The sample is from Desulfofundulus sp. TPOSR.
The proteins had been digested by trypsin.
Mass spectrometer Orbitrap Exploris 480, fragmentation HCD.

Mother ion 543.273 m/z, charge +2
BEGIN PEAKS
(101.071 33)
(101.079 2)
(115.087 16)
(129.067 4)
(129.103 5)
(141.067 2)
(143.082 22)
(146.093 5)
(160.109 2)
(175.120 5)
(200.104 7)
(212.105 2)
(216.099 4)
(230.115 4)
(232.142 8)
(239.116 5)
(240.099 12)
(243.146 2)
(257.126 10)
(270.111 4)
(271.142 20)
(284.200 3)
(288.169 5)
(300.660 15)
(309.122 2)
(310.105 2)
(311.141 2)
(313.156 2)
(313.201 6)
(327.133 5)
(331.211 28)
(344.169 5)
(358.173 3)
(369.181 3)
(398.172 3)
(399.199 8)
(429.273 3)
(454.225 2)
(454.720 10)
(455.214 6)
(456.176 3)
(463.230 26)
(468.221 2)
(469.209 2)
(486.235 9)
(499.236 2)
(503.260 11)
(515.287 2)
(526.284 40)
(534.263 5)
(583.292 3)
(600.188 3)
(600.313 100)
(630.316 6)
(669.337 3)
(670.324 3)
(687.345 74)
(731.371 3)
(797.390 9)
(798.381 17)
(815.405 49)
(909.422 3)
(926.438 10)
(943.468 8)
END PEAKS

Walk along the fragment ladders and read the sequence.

The precursor ion (m/z 543.273, charge 2+) has a neutral mass of 1084.531 Da.

y series (read from the C-terminus; start 19.018, water plus a proton):
y1 175.120: +156.102 = R
y2 232.142: +57.022 = G
y3 331.211: +99.069 = V
y5 503.260: +172.049 = possibly D + G (order not shown)
y6 600.313: +97.053 = P
y7 687.345: +87.032 = S
y8 815.405: +128.060 = Q
y9 943.468: +128.063 = Q
Subtract the last y ion from the whole peptide (MH+): 142.07 = tentatively A + A

From the N-terminus, the b series, with one proton (1.007) as its origin:
b2 143.082: +142.075 = tentatively A + A
b3 271.142: +128.060 = Q
b4 399.199: +128.057 = Q
b5 486.235: +87.036 = S
b6 583.292: +97.057 = P

Partial sequence: {142.075}QQSP{172.049}VGR.

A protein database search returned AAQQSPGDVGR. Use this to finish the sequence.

142.075 Da is AA, whose residues add up to 142.074.
172.049 Da is GD, whose residues add up to 172.048.
Its calculated mass is 1084.526 Da, and the precursor gives 1084.531.

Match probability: 0.99
Assignments: y6 (600.313), y7 (687.345), y8 (815.405), immonium Q (101.071), y3 (331.211), y9-H2O++ (463.230), b2 (143.082), b3 (271.142), y8-NH3 (798.381), a2 (115.087), y6++ (300.660), y5 (503.260), y9-NH3 (926.438), int. QQ (257.126), b5 (486.235), y8-H2O (797.390), y2 (232.142), y9 (943.468), b4 (399.199), int. AQ (200.104), y3-H2O (313.201), y1 (175.120), precursor-H2O++ (534.263), int. QS (216.099), int. PGD (270.111), y7-H2O (669.337), int. PGDV (369.181), y7-NH3 (670.324), b6 (583.292), y10-NH3++ (499.236), b5-H2O (468.221), a3 (243.146), b5-NH3 (469.209)